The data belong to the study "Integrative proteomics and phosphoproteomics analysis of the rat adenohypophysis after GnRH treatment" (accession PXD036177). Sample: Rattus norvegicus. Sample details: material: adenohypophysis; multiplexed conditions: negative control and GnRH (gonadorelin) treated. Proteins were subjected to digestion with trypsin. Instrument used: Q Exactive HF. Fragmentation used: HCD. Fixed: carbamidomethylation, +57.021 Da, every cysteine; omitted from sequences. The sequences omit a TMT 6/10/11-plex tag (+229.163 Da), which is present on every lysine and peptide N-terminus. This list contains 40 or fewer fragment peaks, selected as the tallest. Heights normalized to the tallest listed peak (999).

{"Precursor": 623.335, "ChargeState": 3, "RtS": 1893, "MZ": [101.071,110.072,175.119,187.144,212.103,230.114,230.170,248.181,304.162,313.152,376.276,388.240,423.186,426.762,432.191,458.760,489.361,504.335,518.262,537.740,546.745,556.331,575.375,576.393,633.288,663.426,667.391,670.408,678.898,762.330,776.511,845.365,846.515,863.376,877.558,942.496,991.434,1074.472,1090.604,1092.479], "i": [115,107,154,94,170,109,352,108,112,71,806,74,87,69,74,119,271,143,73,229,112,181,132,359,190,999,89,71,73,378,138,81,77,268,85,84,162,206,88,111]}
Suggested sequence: CQDETQTISSLK
Estimated probability: 0.99
Modifications: only the fixed ones | Molecular formula: C72[13C]8H136N18[15N]2O28S | Monoisotopic mass: 1866.9763 Da | Share of listed intensity explained: 67% | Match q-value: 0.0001 | Protein match: Epidermal growth factor receptor substrate 15-like 1 (Eps15l1, A0A8I6A726) | Position in protein: 470-481 | Organism: Rattus norvegicus | Measured neutral mass: 1866.983 Da | Residues the ladder does not order: C1-Q2
Marked peaks: 376.28 -> y1, 489.36 -> y2, 576.39 -> y3, 663.43 -> y4, 776.51 -> y5, 877.56 -> y6, 518.26 -> b2, 633.29 -> b3, 762.33 -> b4, 863.38 -> b5, 991.43 -> b6, 1092.48 -> b7, 845.37 -> b5-H2O, 1074.47 -> b7-H2O, 212.10 -> internal-TQ-H2O, 230.11 -> internal-TQ, 101.07 -> Imm-Q, 230.17 -> cleaved tag